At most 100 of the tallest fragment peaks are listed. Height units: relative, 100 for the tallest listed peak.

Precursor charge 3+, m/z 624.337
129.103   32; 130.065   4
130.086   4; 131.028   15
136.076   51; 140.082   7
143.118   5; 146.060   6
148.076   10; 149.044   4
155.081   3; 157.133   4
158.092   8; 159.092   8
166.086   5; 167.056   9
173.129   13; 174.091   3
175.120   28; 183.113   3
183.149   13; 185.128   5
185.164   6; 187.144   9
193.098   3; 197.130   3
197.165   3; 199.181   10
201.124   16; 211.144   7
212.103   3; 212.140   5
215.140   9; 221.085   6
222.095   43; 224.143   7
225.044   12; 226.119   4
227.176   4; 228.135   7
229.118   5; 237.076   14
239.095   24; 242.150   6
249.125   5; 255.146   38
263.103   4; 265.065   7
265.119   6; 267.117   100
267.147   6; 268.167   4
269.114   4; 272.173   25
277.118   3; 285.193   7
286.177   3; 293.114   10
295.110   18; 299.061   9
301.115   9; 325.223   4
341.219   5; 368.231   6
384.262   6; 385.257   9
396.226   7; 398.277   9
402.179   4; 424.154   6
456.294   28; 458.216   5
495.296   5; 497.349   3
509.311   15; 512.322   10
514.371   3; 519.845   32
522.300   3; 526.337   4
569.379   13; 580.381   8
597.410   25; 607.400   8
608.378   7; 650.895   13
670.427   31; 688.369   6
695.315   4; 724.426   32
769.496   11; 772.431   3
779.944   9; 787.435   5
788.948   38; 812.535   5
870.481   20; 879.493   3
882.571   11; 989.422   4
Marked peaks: {"175.120": "y1 +R", "272.173": "y2 +P", "385.257": "y3 +L", "456.294": "y4 +A", "569.379": "y5 +L", "285.193": "y5++", "670.427": "y6 +T", "769.496": "y7 +V", "519.845": "y9++ +RL", "650.895": "y11++ +FD", "724.426": "y12++ +F", "788.948": "y13++ +E", "870.481": "y14++ +Y", "295.110": "b2 +MY", "424.154": "b3 +E", "989.422": "b7", "158.092": "y1-NH3", "255.146": "y2-NH3", "368.231": "y3-NH3", "779.944": "y13-H2O++", "267.117": "a2", "157.133": "internal LA-CO", "173.129": "internal VT-CO", "183.113": "internal VT-H2O", "183.149": "internal LP-CO", "185.128": "internal LA", "187.144": "internal TL-CO", "197.130": "internal TL-H2O", "201.124": "internal VT", "211.144": "internal LP", "215.140": "internal TL", "249.125": "internal EF-CO", "263.103": "internal FD", "265.119": "internal YE-CO", "268.167": "internal TLA-H2O", "277.118": "internal EF", "286.177": "internal TLA", "293.114": "internal YE", "136.076": "imm(Y)"}
Ranking:
  MYEFFDRLVTLALPR (0.99)
Chemical formula: C88H135N21O22S
Calculated mass: 1869.9811 Da
Matched intensity: 57%
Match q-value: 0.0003
Source protein: Large ribosomal subunit protein uL5 (rplE, A0A0K2G9J7)
Location: 132-146
Organism: Nitrospira moscoviensis
Order not fixed by the main ion series: F5-D6

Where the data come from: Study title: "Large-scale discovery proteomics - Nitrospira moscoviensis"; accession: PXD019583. The sample was taken from Nitrospira moscoviensis. Experimental condition: strain: M-1; genome: NZ_CP011801.1; material: cells; medium: NOB mineral salts medium with nitrite; setting: membrane bioreactor, steady state; extract: membrane protein fraction (DDM solubilised). Cleaved with trypsin. Spectrometer: Q Exactive.